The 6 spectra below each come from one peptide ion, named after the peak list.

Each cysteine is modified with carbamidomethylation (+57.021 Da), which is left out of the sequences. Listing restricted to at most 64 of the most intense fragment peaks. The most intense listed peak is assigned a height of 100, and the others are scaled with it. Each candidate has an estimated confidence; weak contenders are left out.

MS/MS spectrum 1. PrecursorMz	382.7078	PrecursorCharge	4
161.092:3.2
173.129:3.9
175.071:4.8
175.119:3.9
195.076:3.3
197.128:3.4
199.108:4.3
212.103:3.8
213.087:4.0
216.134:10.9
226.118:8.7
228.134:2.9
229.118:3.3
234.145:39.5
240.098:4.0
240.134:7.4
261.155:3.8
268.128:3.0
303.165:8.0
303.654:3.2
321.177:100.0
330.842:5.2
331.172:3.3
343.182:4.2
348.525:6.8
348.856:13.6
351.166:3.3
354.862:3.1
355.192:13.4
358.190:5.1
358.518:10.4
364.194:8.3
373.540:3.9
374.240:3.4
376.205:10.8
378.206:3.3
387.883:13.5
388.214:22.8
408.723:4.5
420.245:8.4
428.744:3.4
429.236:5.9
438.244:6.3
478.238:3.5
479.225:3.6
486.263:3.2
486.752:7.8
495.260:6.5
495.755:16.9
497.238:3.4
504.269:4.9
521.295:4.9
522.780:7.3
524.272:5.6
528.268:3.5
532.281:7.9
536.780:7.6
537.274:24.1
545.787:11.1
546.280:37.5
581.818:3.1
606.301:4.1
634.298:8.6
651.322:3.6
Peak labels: 234.15 is y(2) | 321.18 is y(3) | 161.09 is y(3)^2+ | 420.25 is y(4) | 521.30 is y(5) | 651.32 is b(5) | 504.27 is b(8)^2+ | 216.13 is y(2)-H2O | 303.17 is y(3)-H2O | 240.10 is b(2)-H2O | 497.24 is b(4)-NH3 | 634.30 is b(5)-NH3 | 438.24 is b(7)-NH3^2+ | 495.26 is b(8)-H2O^2+ | 495.76 is b(8)-NH3^2+ | 545.79 is b(9)-H2O^2+ | 546.28 is b(9)-NH3^2+ | 378.21 is p-H2O^4+ | 175.07 is internal-SS | 229.12 is internal-LD | 429.24 is internal-LDTV
Candidates, best first:
  QEKQHKLDTVSSK [0.90]
Backbone bonds with an ion: 5 of 12

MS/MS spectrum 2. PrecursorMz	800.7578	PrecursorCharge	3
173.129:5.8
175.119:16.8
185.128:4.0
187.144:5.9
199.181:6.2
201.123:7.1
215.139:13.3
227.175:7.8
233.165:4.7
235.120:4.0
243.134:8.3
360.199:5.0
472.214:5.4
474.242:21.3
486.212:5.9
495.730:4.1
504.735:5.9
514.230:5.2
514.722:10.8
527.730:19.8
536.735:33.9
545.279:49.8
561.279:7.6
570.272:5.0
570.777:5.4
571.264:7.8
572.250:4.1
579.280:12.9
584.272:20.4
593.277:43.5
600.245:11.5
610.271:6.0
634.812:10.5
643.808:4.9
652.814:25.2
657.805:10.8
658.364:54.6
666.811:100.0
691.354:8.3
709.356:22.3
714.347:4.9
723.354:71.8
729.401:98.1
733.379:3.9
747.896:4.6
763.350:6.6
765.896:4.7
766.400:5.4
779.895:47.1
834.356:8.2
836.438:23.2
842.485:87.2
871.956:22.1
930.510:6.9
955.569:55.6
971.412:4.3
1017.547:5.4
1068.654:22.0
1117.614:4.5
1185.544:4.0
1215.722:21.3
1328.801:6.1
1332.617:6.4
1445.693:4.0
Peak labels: 175.12 is y(1) | 360.20 is y(3) | 474.24 is y(4) | 545.28 is y(5) | 658.36 is y(6) | 729.40 is y(7) | 842.49 is y(8) | 955.57 is y(9) | 1068.65 is y(10) | 1215.72 is y(11) | 1328.80 is y(12) | 201.12 is b(2) | 600.25 is b(5) | 834.36 is b(7) | 971.41 is b(8) | 486.21 is b(8)^2+ | 536.74 is b(9)^2+ | 1185.54 is b(10) | 593.28 is b(10)^2+ | 1332.62 is b(11) | 666.81 is b(11)^2+ | 1445.69 is b(12) | 723.35 is b(12)^2+ | 779.90 is b(13)^2+ | 836.44 is b(14)^2+ | 871.96 is b(15)^2+ | 527.73 is b(9)-H2O^2+ | 584.27 is b(10)-H2O^2+ | 657.81 is b(11)-H2O^2+ | 714.35 is b(12)-H2O^2+ | 173.13 is a(2) | 572.25 is a(5) | 185.13 is internal-LA | 187.14 is internal-TL-CO | 199.18 is internal-II-CO | 215.14 is internal-TL | 227.18 is internal-II | 235.12 is internal-HP | 733.38 is internal-PHHTLF
Candidates, best first:
  ISM[+15.9949]DHPHHTLFIILALANANR [0.99]
Backbone bonds with an ion: 15 of 20

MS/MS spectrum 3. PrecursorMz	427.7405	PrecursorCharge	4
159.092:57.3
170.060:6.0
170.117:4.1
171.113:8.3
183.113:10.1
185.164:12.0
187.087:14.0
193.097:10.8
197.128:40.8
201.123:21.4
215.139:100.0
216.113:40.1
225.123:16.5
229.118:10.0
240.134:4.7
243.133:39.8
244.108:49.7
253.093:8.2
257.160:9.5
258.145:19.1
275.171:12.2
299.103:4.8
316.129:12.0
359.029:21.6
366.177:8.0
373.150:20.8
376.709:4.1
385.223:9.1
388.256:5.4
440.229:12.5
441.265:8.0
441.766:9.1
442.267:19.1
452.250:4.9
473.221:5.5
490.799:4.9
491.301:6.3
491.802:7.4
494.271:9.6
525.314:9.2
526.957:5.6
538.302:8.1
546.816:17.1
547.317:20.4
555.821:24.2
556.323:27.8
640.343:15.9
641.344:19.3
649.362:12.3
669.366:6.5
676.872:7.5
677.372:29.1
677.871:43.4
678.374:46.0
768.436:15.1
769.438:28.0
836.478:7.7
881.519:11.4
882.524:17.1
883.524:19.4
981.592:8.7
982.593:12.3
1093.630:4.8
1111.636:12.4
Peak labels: 275.17 is y(2) | 388.26 is y(3) | 525.31 is y(4) | 640.34 is y(5) | 768.44 is y(6) | 881.52 is y(7) | 441.27 is y(7)^2+ | 490.80 is y(8)^2+ | 676.87 is y(11)^2+ | 243.13 is b(2) | 257.16 is y(2)-H2O | 258.15 is y(2)-NH3 | 225.12 is b(2)-H2O | 215.14 is a(2) | 366.18 is internal-DHL | 373.15 is internal-GWE | 494.27 is internal-IKDH | 159.09 is imm W
Candidates, best first:
  IELGWEVIKDHLQK [0.99]
Backbone bonds with an ion: 9 of 13

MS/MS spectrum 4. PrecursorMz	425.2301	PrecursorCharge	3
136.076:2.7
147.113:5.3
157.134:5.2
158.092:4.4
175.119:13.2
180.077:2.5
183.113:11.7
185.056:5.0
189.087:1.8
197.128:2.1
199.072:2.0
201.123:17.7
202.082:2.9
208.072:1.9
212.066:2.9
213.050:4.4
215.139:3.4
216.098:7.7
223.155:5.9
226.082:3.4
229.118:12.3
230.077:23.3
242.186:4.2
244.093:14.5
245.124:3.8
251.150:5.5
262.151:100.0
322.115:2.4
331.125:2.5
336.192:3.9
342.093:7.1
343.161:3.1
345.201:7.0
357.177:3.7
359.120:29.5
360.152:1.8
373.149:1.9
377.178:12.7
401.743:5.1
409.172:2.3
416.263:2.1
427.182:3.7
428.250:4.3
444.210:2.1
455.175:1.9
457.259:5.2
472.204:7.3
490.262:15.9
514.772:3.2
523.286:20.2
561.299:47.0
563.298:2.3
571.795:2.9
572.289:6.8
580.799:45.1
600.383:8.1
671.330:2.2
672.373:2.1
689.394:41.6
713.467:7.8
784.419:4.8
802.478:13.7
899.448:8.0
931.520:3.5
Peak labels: 175.12 is y(1) | 262.15 is y(2) | 377.18 is y(3) | 490.26 is y(4) | 561.30 is y(5) | 689.39 is y(6) | 345.20 is y(6)^2+ | 802.48 is y(7) | 401.74 is y(7)^2+ | 931.52 is y(8) | 523.29 is y(9)^2+ | 580.80 is y(10)^2+ | 229.12 is b(2) | 343.16 is b(3) | 472.20 is b(4) | 784.42 is b(7) | 158.09 is y(1)-NH3 | 245.12 is y(2)-NH3 | 360.15 is y(3)-NH3 | 672.37 is y(6)-NH3 | 336.19 is y(6)-H2O^2+ | 457.26 is y(8)-H2O^2+ | 514.77 is y(9)-NH3^2+ | 571.80 is y(10)-H2O^2+ | 572.29 is y(10)-NH3^2+ | 455.18 is b(4)-NH3 | 201.12 is a(2) | 444.21 is a(4) | 202.08 is internal-DN-CO | 216.10 is internal-NE-CO | 226.08 is internal-NE-H2O | 230.08 is internal-DN | 242.19 is internal-IK | 244.09 is internal-NE | 357.18 is internal-NEI | 359.12 is internal-DNE | 428.25 is internal-KALD
Candidates, best first:
  LDNEIKALDSR [0.99]
Backbone bonds with an ion: 10 of 10

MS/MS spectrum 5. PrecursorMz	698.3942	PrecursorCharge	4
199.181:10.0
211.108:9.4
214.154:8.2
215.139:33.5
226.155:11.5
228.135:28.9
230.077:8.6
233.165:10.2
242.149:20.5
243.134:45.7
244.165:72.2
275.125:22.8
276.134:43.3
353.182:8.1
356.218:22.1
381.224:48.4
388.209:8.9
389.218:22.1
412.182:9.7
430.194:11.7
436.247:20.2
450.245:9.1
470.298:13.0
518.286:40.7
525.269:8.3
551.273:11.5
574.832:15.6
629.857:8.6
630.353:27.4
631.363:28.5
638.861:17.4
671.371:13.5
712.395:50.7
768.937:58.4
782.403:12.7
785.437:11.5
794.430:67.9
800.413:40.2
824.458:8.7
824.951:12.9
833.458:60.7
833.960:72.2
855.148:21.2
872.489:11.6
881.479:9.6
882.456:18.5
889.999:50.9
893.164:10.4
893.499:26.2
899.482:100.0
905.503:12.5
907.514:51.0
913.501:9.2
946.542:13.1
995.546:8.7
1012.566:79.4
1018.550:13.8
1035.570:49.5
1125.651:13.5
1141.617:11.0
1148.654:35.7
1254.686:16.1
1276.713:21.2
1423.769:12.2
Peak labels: 244.17 is y(2) | 381.22 is y(3) | 518.29 is y(4) | 631.36 is y(5) | 794.43 is y(6) | 907.51 is y(7) | 1035.57 is y(8) | 1148.65 is y(9) | 574.83 is y(9)^2+ | 1276.71 is y(10) | 638.86 is y(10)^2+ | 712.40 is y(11)^2+ | 768.94 is y(12)^2+ | 833.46 is y(13)^2+ | 890.00 is y(14)^2+ | 946.54 is y(15)^2+ | 855.15 is y(21)^3+ | 893.16 is y(22)^3+ | 228.14 is b(2) | 430.19 is b(4) | 671.37 is b(6) | 800.41 is b(7) | 899.48 is b(8) | 450.25 is b(8)^2+ | 1012.57 is b(9) | 1125.65 is b(10) | 1254.69 is b(11) | 226.16 is y(2)-H2O | 1018.55 is y(8)-NH3 | 630.35 is y(10)-NH3^2+ | 824.46 is y(13)-H2O^2+ | 824.95 is y(13)-NH3^2+ | 211.11 is b(2)-NH3 | 412.18 is b(4)-H2O | 525.27 is b(5)-H2O | 782.40 is b(7)-H2O | 881.48 is b(8)-H2O | 882.46 is b(8)-NH3 | 995.55 is b(9)-NH3 | 214.15 is internal-QL-CO | 215.14 is internal-IE-CO | 230.08 is internal-ND | 242.15 is internal-QL | 243.13 is internal-IE | 275.13 is internal-HH | 276.13 is internal-FQ | 356.22 is internal-IIE | 388.21 is internal-IHH | 389.22 is internal-LFQ | 470.30 is internal-LKEV | 551.27 is internal-YIHH | 833.96 is y(13)^2+ isotope | 893.50 is y(22)^3+ isotope
Candidates, best first:
  LNDSLKEVIIELFQLQIYIHHPK [0.99]
Backbone bonds with an ion: 19 of 22

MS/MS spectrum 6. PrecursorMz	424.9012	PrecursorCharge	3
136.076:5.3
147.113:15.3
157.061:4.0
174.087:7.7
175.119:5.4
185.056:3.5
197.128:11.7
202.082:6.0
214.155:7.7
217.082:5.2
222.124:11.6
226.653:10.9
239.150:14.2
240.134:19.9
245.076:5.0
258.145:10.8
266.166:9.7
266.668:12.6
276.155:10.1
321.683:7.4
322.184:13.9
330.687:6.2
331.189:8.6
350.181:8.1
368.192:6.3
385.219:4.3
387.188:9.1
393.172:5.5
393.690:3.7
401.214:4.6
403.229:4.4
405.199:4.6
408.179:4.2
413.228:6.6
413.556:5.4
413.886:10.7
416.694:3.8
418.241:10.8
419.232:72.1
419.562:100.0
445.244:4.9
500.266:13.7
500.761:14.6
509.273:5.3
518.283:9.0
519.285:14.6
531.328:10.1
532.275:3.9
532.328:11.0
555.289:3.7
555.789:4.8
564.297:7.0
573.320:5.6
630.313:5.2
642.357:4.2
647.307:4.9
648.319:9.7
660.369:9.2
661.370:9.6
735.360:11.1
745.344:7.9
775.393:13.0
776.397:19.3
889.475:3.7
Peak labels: 147.11 is y(1) | 418.24 is y(3) | 531.33 is y(4) | 266.17 is y(4)^2+ | 660.37 is y(5) | 330.69 is y(5)^2+ | 775.39 is y(6) | 385.22 is b(3) | 401.21 is y(3)-NH3 | 642.36 is y(5)-H2O | 321.68 is y(5)-H2O^2+ | 239.15 is b(2)-H2O | 240.13 is b(2)-NH3 | 368.19 is b(3)-NH3
Candidates, best first:
  QKQIDEIRDK [0.99]
Backbone bonds with an ion: 6 of 9

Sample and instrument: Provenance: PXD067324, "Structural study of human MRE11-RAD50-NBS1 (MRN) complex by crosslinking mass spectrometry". This sample is of Homo sapiens origin. Peptides were produced with trypsin as the protease. Data acquired on Orbitrap Exploris 480. The software merged each recognised isotope cluster into one peak at charge 1.